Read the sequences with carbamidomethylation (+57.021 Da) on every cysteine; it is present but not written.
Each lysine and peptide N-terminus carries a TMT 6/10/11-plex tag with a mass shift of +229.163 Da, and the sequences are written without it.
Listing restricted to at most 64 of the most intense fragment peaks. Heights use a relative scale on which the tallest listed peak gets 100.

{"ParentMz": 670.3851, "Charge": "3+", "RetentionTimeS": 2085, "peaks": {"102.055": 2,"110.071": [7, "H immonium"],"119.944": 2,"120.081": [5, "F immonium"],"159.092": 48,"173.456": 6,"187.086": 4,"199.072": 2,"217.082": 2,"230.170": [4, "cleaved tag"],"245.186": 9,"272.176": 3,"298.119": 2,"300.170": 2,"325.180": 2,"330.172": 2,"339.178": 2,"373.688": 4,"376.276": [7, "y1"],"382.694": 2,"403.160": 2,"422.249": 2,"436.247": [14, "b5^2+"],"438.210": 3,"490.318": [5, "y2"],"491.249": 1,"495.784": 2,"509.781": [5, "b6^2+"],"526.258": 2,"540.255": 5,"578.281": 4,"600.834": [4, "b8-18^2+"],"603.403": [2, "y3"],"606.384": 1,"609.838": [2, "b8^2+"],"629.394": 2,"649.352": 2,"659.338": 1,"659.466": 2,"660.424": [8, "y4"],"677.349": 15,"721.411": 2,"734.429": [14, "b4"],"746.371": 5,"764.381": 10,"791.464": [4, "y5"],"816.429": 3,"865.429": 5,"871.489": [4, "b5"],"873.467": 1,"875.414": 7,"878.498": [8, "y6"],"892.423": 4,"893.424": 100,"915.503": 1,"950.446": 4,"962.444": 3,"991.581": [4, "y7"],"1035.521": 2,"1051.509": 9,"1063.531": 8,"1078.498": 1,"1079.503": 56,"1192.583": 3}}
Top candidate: YLLDHFLSMGINK
Confidence: 0.99
Calculated mass: 2008.1221 Da
Mass error: +5.6 ppm
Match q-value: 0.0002
Source protein: Kinesin-like protein KIF21A (KIF21A, Q7Z4S6)
Location: 1039-1051
Taxon: Homo sapiens
Order not fixed by the main ion series: Y1-D4

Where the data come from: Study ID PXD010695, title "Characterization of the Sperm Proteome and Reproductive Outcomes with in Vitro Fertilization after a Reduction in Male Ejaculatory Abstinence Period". Organism: Homo sapiens. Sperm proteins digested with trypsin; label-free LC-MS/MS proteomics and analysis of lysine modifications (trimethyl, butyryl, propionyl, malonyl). Sample details: material: sperm from semen; clinical group: normal. The peptides result from digestion with trypsin. Acquired on Orbitrap Fusion with HCD.